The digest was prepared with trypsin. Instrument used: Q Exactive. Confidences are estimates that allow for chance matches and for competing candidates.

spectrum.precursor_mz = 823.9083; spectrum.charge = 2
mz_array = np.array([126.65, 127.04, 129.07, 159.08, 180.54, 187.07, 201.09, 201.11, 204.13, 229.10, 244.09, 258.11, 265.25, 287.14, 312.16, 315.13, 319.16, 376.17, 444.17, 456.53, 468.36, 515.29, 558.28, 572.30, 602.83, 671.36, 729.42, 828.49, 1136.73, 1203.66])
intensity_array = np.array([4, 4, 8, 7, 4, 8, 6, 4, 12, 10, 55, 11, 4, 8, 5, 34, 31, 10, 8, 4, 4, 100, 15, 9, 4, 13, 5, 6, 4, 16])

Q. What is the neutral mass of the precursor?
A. 1645.802 Da = 2 × (m/z − 1.00728).

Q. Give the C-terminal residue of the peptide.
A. That is lysine (K).

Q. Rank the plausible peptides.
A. DAGAEPMFVTIPVN[Deamidated]GK [99%]

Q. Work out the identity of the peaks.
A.
y2+: 204.13
y3+: 319.16
y5+: 515.29
y7+: 729.42
y8+: 828.49
y11+: 1203.66
b2+: 187.07
b3+: 244.09
b4+: 315.13
b5+: 444.17
a2+: 159.08
a4+: 287.14
internal-AG: 129.07
internal-AE: 201.09
internal-PM-CO: 201.11
internal-PM: 229.10
internal-GAE: 258.11
internal-PVN[Deamidated]: 312.16
internal-PMF: 376.17

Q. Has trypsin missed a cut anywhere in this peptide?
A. No missed sites.